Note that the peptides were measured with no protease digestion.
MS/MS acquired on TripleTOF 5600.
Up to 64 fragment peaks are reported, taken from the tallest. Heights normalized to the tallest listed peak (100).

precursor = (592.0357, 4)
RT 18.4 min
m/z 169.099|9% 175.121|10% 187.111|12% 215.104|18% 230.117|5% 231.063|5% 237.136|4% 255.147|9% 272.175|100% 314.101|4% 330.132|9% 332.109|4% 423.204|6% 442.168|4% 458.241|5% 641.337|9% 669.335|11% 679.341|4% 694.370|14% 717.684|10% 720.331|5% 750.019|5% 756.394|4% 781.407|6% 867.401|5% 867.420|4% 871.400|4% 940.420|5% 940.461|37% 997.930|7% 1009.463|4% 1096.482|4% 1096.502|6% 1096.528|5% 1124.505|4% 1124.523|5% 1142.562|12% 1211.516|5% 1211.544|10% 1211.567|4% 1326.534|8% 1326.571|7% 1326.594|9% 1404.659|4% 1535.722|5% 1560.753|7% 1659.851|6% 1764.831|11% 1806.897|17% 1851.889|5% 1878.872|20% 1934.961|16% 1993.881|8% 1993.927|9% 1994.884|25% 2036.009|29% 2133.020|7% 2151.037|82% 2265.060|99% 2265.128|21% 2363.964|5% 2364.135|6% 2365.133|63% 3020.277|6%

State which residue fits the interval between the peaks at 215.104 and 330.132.
Observed 115.028, residue mass 115.027, matched to aspartate (D).

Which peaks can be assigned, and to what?
- 175.121: y1+
- 187.111: a2+
- 215.104: b2+
- 230.117: internal TQ
- 231.063: internal DD
- 255.147: y2-NH3+
- 272.175: y2+
- 314.101: internal DDT-H2O
- 330.132: b3+
- 332.109: internal DDT
- 458.241: y4+
- 679.341: y18+++
- 694.370: y6-NH3+
- 717.684: y19+++
- 781.407: y7-NH3+
- 867.401: b16-H2O++
- 1142.562: y11+
- 1404.659: y13+
- 1560.753: y14+
- 1806.897: y16+
- 1934.961: y17+
- 2036.009: y18+
- 2133.020: y19-H2O+
- 2151.037: y19+
- 2365.133: precursor+

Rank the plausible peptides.
VDDTQFVRFDSDAASPRGEPR (prob. 99%)

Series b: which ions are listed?
b2 and b3.

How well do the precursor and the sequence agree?
Calculated m/z 592.0346 implies an error of +1.8 ppm.